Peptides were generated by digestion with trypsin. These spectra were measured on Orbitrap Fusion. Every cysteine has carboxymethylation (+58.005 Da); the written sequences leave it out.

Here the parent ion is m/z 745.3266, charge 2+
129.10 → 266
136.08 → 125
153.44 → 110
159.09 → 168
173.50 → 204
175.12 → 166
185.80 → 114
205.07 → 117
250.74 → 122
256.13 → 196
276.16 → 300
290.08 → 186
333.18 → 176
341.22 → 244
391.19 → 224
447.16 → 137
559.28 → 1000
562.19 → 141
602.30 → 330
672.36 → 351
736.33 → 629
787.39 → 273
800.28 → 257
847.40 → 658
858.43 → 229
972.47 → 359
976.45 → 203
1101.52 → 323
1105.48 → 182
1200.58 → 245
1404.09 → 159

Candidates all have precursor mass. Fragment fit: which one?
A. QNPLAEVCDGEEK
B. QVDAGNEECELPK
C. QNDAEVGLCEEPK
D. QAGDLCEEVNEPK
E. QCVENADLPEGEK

Answer: E
Count of matched b and y ions: 1 for A, 0 for B, 0 for C, 0 for D and 10 for E.

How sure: 99%
Fragment annotation:
| m/z | ion |
|---|---|
| 276.16 | y2 +EK |
| 333.18 | y3 +G |
| 559.28 | y5 +PE |
| 672.36 | y6 +L |
| 787.39 | y7 +D |
| 858.43 | y8 +A |
| 972.47 | y9 +N |
| 1101.52 | y10 +E |
| 1200.58 | y11 +V |
| 290.08 | b2 +QC |
| 129.10 | y1-H2O |
| 800.28 | b7-H2O |
| 736.33 | prec-H2O^2 |